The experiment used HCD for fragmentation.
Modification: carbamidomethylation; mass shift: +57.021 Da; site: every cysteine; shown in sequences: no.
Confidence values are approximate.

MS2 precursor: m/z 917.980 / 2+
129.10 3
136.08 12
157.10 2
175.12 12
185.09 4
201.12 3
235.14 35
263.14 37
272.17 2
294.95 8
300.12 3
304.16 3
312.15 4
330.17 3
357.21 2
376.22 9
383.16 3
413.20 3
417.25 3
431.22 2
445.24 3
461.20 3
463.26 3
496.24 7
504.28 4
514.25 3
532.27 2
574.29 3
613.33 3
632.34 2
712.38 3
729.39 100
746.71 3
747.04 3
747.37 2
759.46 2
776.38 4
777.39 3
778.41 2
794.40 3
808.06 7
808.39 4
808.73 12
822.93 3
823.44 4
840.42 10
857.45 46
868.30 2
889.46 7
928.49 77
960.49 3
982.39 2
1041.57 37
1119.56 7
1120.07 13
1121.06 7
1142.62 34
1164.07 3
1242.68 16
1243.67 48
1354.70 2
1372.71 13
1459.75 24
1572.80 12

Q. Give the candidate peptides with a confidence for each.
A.
* YVLSETTLAQPQSLER (very high, 99%)

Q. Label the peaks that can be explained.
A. {"729.39": "y6", "928.49": "y8", "1243.67": "y11", "857.45": "y7", "263.14": "b2", "1041.57": "y9", "235.14": "a2", "1142.62": "y10", "1459.75": "y13", "1372.71": "y12", "136.08": "Y immonium", "1572.80": "y14", "175.12": "y1", "840.42": "y7-NH3", "376.22": "b3", "889.46": "b8-H2O", "776.38": "b7-H2O", "504.28": "y4", "312.15": "internal-LSE-H2O", "330.17": "internal-LSE", "574.29": "b5-H2O", "304.16": "y2", "201.12": "internal-LS", "794.40": "b7", "445.24": "b4-H2O", "417.25": "y3", "613.33": "y11-H2O^2", "712.38": "y6-NH3", "463.26": "b4", "778.41": "y14-NH3^2", "1354.70": "y12-H2O", "632.34": "y5"}

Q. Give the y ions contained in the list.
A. y1, y2, y3, y4, y5, y6, y7, y8, y9, y10, y11, y12, y13 and y14.

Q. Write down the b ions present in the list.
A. b2, b3, b4 and b7.

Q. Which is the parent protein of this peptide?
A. UBX domain-containing protein 6 (UBXN6, Q9BZV1), residues 240 to 255.

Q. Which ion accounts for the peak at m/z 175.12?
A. At m/z 175.12 the ion is y1, which denotes the last residue (R), charge 1+.